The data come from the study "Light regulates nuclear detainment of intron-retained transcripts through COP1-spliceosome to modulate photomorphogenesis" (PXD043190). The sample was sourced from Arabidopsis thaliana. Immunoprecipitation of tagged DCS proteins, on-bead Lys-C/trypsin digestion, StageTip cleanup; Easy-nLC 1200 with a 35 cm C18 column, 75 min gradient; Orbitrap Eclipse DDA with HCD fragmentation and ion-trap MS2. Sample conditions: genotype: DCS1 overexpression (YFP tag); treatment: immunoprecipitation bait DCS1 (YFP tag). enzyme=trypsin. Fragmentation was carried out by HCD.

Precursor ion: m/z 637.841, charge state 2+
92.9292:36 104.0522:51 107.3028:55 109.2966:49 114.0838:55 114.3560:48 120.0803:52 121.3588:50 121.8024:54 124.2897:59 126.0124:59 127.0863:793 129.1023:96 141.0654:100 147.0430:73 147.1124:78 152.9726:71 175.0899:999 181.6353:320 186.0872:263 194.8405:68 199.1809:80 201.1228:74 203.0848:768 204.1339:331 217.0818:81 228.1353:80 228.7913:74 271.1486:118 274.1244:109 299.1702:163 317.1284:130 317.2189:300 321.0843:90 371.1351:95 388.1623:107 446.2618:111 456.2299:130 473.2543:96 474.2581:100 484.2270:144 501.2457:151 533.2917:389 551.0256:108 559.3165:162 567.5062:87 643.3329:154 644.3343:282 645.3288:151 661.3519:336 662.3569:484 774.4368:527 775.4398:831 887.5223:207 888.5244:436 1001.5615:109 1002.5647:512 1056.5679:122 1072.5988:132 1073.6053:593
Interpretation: AMANLIQSELGK, high
Intensity explained: 51%; Backbone bonds with an ion: 10 of 11; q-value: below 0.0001; Neutral mass: 1273.667 Da
Explained peaks: 104.0522 = immonium M, 129.1023 = y1-H2O, 147.1124 = y1, 175.0899 = a2, 186.0872 = internal AN, 203.0848 = b2, 204.1339 = y2, 217.0818 = internal SE, 228.1353 = internal NL, 274.1244 = b3, 299.1702 = internal ANL, 317.1284 = internal MAN, 317.2189 = y3, 371.1351 = b4-NH3, 388.1623 = b4, 446.2618 = y4, 473.2543 = a5, 484.2270 = b5-NH3, 501.2457 = b5, 533.2917 = y5, 643.3329 = y6-H2O, 644.3343 = y6-NH3, 661.3519 = y6, 774.4368 = y7, 887.5223 = y8, 1001.5615 = y9, 1072.5988 = y10